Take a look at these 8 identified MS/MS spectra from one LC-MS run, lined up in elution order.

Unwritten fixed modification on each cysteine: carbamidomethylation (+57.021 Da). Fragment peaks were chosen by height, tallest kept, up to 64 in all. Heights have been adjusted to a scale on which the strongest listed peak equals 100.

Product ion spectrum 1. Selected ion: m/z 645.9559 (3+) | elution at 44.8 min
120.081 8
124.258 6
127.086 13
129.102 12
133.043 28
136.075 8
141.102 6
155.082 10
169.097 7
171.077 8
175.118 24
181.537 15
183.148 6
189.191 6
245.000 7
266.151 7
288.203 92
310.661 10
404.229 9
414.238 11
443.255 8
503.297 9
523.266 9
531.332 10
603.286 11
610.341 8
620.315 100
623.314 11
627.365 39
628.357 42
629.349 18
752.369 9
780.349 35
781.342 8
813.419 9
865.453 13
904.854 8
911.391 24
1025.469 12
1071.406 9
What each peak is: 175.12: y(1), 523.27: y(4), 620.32: y(5), 310.66: y(5)^2, 780.35: y(6), 911.39: y(7), 1071.41: y(8), 155.08: b(2), 623.31: b(7), 752.37: b(8), 865.45: b(9), 1025.47: b(10), 603.29: y(5)-NH3, 127.09: a(2), 141.10: internal PA-CO, 169.10: internal PA, 266.15: internal PPA, 133.04: imm(C(cam)), 136.08: imm(Y)
Top hit: GPPASNVELCMCPANYR (high, 99%)
Chemical formula: C80H126N24O26S3
Precursor mass error: +1.1 ppm
Share of listed intensity explained: 50%
Bonds covered: 9 of 16
Order not fixed by the main ion series: G1-P2, P3-V7, A14-Y16

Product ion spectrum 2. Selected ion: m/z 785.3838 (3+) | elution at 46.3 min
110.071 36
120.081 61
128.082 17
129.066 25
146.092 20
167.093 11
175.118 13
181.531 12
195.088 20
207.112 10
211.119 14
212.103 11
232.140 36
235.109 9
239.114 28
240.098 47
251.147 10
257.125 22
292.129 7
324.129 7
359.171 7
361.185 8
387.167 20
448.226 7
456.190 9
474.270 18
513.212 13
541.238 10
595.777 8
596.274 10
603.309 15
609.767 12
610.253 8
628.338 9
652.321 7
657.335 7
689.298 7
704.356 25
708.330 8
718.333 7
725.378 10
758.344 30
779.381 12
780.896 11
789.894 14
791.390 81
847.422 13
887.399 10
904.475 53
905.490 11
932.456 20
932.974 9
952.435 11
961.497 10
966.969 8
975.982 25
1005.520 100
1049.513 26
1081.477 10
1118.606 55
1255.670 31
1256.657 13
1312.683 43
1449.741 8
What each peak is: 175.12: y(1), 232.14: y(2), 361.19: y(3), 474.27: y(4), 603.31: y(5), 704.36: y(6), 791.39: y(7), 904.48: y(8), 1005.52: y(9), 1118.61: y(10), 1255.67: y(11), 628.34: y(11)^2, 1312.68: y(12), 1449.74: y(13), 725.38: y(13)^2, 789.89: y(14)^2, 847.42: y(15)^2, 932.46: y(17)^2, 975.98: y(18)^2, 1049.51: y(19)^2, 257.13: b(2), 780.90: y(14)-H2O^2, 966.97: y(18)-H2O^2, 239.11: b(2)-H2O, 240.10: b(2)-NH3, 387.17: b(3)-NH3, 758.34: b(7)-H2O, 887.40: b(8)-H2O, 513.21: b(9)-NH3^2, 1081.48: b(10)-H2O, 541.24: b(10)-H2O^2, 609.77: b(11)-H2O^2, 610.25: b(11)-NH3^2, 779.38: prec-H2O^3, 167.09: internal HG-CO, 195.09: internal HG, 207.11: internal FS-CO, 235.11: internal FS, 292.13: internal FSG, 324.13: internal EHG, 110.07: imm(H), 120.08: imm(F)
Top hit: QQFSGIDEHGHLTISTELEGR (high, 99%)
Chemical formula: C100H156N30O36
Precursor mass error: -0.1 ppm
Share of listed intensity explained: 81%
Bonds covered: 18 of 20
Organism: Mus musculus
Order not fixed by the main ion series: G5-I6

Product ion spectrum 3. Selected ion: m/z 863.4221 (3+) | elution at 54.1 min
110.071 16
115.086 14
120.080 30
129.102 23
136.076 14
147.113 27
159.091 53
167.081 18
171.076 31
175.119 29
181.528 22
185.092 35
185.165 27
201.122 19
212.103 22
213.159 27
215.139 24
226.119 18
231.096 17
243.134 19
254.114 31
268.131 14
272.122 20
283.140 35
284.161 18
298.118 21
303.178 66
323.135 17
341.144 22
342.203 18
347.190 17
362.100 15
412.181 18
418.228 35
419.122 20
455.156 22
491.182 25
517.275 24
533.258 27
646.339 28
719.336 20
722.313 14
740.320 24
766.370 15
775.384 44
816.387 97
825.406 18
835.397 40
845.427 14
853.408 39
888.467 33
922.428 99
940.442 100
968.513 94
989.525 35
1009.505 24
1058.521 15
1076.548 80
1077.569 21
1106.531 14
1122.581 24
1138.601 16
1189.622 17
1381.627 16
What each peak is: 147.11: y(1), 347.19: y(3), 418.23: y(4), 533.26: y(5), 646.34: y(6), 775.38: y(7), 888.47: y(8), 989.53: y(9), 1076.55: y(10), 1189.62: y(11), 740.32: b(7), 853.41: b(8), 940.44: b(9), 129.10: y(1)-H2O, 1058.52: y(10)-H2O, 722.31: b(7)-H2O, 835.40: b(8)-H2O, 922.43: b(9)-H2O, 1106.53: b(11)-H2O, 1381.63: b(14)-H2O, 825.41: a(8), 254.11: internal SPS-H2O, 272.12: internal SPS, 110.07: imm(H)
Top hit: VVSHDDSLSPSSSTLSTLELDAAEK (high, 99%)
Chemical formula: C108H178N28O45
Precursor mass error: -2.2 ppm
Share of listed intensity explained: 43%
Bonds covered: 13 of 24
Organism: Mus musculus
Order not fixed by the main ion series: V1-S7, P10-T14, A23-E24

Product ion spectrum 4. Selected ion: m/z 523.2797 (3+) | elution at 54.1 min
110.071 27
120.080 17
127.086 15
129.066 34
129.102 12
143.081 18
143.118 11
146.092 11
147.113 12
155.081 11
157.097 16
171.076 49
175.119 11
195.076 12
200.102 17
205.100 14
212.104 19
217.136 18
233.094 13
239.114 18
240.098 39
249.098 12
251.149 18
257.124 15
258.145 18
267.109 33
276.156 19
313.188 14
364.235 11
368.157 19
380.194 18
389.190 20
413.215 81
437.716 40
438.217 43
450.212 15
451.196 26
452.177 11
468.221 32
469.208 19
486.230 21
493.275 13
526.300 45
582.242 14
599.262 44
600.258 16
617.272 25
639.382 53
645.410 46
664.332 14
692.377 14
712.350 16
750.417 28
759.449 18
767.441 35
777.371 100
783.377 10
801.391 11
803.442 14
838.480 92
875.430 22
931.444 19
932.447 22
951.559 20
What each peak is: 147.11: y(1), 276.16: y(2), 413.22: y(3), 526.30: y(4), 639.38: y(5), 767.44: y(6), 838.48: y(7), 951.56: y(8), 257.12: b(2), 486.23: b(4), 617.27: b(5), 801.39: b(7), 129.10: y(1)-H2O, 258.15: y(2)-H2O, 750.42: y(6)-NH3, 239.11: b(2)-H2O, 240.10: b(2)-NH3, 368.16: b(3)-NH3, 468.22: b(4)-H2O, 469.21: b(4)-NH3, 599.26: b(5)-H2O, 712.35: b(6)-H2O, 783.38: b(7)-H2O, 200.10: internal AQ, 205.10: internal TM-CO, 233.09: internal TM, 249.10: internal HE-H2O, 251.15: internal LH, 267.11: internal HE, 313.19: internal IAQ, 364.24: internal LLH, 380.19: internal LHE, 493.28: internal LLHE, 110.07: imm(H)
Top hit: QQQTMIAQLLHEK (high, 99%)
Chemical formula: C67H114N20O21S
Precursor mass error: -1.0 ppm
Share of listed intensity explained: 56%
Bonds covered: 10 of 12
Organism: Mus musculus
Order not fixed by the main ion series: Q3-T4

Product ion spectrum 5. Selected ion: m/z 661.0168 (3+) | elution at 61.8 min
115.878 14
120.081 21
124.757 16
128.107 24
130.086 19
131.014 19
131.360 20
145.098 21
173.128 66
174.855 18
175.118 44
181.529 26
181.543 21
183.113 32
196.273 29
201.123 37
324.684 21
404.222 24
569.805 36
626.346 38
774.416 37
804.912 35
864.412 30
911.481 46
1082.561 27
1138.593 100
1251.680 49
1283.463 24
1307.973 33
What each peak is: 175.12: y(1), 404.22: y(3), 774.42: y(6), 911.48: y(7), 1138.59: y(10), 569.81: y(10)^2, 1251.68: y(11), 626.35: y(11)^2, 804.91: y(14)^2, 201.12: b(2), 183.11: b(2)-H2O, 173.13: a(2)
Top hit: VTTADELLGGLHEQLTQR (fairly high, 90%)
Chemical formula: C84H141N25O30
Precursor mass error: +0.5 ppm
Share of listed intensity explained: 59%
Bonds covered: 8 of 17
Organism: Mus musculus
Order not fixed by the main ion series: V1-T2, T3-A4, D5-L7, G9-L11, E13-L15, T16-Q17

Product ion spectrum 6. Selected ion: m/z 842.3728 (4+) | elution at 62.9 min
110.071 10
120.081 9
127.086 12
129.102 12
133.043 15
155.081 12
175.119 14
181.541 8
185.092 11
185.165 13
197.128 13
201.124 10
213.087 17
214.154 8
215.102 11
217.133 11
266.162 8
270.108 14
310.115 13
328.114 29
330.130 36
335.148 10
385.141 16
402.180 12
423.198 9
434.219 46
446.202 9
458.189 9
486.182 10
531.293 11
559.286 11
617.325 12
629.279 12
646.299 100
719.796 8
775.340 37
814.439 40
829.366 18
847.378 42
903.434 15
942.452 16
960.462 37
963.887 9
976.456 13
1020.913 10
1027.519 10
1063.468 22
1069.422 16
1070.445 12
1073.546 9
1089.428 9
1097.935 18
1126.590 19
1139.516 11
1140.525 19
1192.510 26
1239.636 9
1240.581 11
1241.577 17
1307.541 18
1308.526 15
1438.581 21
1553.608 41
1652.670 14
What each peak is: 175.12: y(1), 335.15: y(2), 434.22: y(3), 775.34: y(6), 903.43: y(7), 1063.47: y(8), 1192.51: y(9), 1307.54: y(10), 1438.58: y(11), 719.80: y(11)^2, 1553.61: y(12), 1652.67: y(13), 1020.91: y(17)^2, 1069.42: y(18)^2, 1097.94: y(19)^2, 402.18: b(3), 646.30: b(5), 847.38: b(8), 960.46: b(9), 1073.55: b(10), 1089.43: y(19)-NH3^2, 629.28: b(5)-NH3, 829.37: b(8)-H2O, 942.45: b(9)-H2O, 214.15: a(2), 127.09: internal GP-CO, 155.08: internal GP, 185.09: internal PD-CO, 213.09: internal PD, 215.10: internal VD, 270.11: internal GPD, 328.11: internal PDD, 446.20: internal PFGSG, 486.18: internal PDDSA, 559.29: internal PFGSGI, 120.08: imm(F), 133.04: imm(C(cam))
Top hit: QICPFGSGIIVGPDDSAVDMDECKEPDVCR (high, 99%)
Chemical formula: C139H220N38O51S4
Precursor mass error: -1.5 ppm
Share of listed intensity explained: 66%
Bonds covered: 19 of 29
Organism: Mus musculus
Order not fixed by the main ion series: Q1-C3, P4-F5, G6-G8, D14-A17, E25-D27

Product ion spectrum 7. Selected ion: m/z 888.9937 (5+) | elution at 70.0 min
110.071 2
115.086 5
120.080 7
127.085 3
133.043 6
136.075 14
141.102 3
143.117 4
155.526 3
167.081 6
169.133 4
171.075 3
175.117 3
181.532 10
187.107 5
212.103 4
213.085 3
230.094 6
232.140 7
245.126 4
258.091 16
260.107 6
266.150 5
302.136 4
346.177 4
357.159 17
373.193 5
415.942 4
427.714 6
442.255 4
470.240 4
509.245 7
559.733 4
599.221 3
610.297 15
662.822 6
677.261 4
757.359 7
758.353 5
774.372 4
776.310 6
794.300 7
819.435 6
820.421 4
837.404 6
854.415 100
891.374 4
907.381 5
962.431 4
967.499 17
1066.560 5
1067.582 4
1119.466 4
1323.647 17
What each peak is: 175.12: y(1), 232.14: y(2), 346.18: y(3), 509.25: y(4), 610.30: y(5), 757.36: y(6), 854.42: y(7), 427.71: y(7)^2, 967.50: y(8), 1066.56: y(9), 1323.65: y(11), 260.11: b(2), 373.19: b(3), 794.30: b(6), 907.38: b(7), 837.40: y(7)-NH3, 187.11: internal VS, 230.09: internal PC-CO, 245.13: internal PF, 258.09: internal PC, 302.14: internal ETA, 357.16: internal PCV, 470.24: internal PCVL, 120.08: imm(F), 133.04: imm(C(cam)), 136.08: imm(Y)
Top hit: QMLCTCLGNGVSCQETAVTQTYGGNSNGEPCVLPFTYNGR (fairly high, 90%)
Chemical formula: C183H286N54O65S5
Precursor mass error: -0.4 ppm
Share of listed intensity explained: 71%
Bonds covered: 14 of 39
Organism: Mus musculus
Order not fixed by the main ion series: Q1-M2, C4-C6, G8-E29, P30-C31

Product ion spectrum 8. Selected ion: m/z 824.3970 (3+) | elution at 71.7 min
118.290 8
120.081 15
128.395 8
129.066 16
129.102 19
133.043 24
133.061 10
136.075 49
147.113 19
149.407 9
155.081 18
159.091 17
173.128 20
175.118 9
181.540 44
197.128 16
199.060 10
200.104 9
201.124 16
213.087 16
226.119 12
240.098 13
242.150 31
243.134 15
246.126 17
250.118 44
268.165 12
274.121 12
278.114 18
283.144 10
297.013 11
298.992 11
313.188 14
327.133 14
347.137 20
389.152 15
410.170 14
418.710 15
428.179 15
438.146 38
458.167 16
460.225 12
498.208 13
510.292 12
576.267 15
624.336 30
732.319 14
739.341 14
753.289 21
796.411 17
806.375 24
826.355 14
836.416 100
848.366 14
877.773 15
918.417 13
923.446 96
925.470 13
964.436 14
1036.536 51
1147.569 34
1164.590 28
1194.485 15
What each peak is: 147.11: y(1), 510.29: y(4), 624.34: y(5), 836.42: y(7), 418.71: y(7)^2, 923.45: y(8), 1036.54: y(9), 1164.59: y(10), 278.11: b(2), 438.15: b(3), 753.29: b(6), 129.10: y(1)-H2O, 1147.57: y(10)-NH3, 848.37: b(7)-H2O, 250.12: a(2), 173.13: internal SL-CO, 200.10: internal QA, 201.12: internal SL, 213.09: internal PD, 242.15: internal IQ, 243.13: internal LE, 246.13: internal CI-CO, 274.12: internal CI, 313.19: internal QAI, 327.13: internal PDN, 389.15: internal CID, 428.18: internal PDNT, 133.04: imm(C(cam)), 136.08: imm(Y)
Top hit: NYCIDSLEQAIQLSPDNTYVK (high, 99%)
Chemical formula: C107H167N27O38S
Precursor mass error: +0.2 ppm
Share of listed intensity explained: 62%
Bonds covered: 10 of 20
Organism: Mus musculus
Order not fixed by the main ion series: N1-Y2, I4-S6, L7-I11, P15-D16, T18-V20

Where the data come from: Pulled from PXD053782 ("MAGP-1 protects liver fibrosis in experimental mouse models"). The material is from Mus musculus. Recorded for this sample: material: liver extracellular matrix scaffold; genotype: wild type (Mfap2+/+ littermate); treatment: carbon tetrachloride (CCl4) injection; time: 8 weeks of CCl4; extract: decellularized insoluble matrix, in-solution digest. Digestion was done with trypsin. For these measurements the instrument was LTQ Orbitrap Elite and fragmentation was done by HCD.